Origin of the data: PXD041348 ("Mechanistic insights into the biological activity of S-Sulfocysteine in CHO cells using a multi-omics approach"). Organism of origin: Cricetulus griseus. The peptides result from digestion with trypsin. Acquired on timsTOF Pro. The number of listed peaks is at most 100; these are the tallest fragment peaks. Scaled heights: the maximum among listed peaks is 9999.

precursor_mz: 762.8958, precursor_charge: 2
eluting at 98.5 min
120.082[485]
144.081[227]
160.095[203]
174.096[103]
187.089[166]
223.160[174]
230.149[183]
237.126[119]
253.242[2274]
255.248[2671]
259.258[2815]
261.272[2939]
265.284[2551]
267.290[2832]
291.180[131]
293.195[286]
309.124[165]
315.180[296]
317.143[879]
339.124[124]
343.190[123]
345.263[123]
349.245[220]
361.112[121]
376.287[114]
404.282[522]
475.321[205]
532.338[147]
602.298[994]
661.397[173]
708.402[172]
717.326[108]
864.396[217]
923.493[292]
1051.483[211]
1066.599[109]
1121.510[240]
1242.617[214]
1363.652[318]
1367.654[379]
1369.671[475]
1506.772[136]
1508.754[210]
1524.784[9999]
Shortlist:
- (+304.21)-VAWFDQQNGR, good
Modifications: a TMTpro tag on the N-terminus
Chemical formula: C62[13C]7H102N18[15N]2O19
Calculated monoisotopic mass: 1523.7806 Da
Share of listed intensity explained: 38%
Backbone bonds with an ion: 5 of 9
Source protein: H1.10 linker histone (LOC113836998, A0A8C2M9P6)
Protein positions: 76-85
Organism: Cricetulus griseus
Order not shown by the fragments: Q6-R10
Assigned peaks: {"imm. F": 120.082, "a1": 376.287, "b1": 404.282, "b2": 475.321, "y5": 602.298, "b3": 661.397, "y6": 717.326, "y7": 864.396, "b5": 923.493, "y9": 1121.510, "precursor": 1524.784}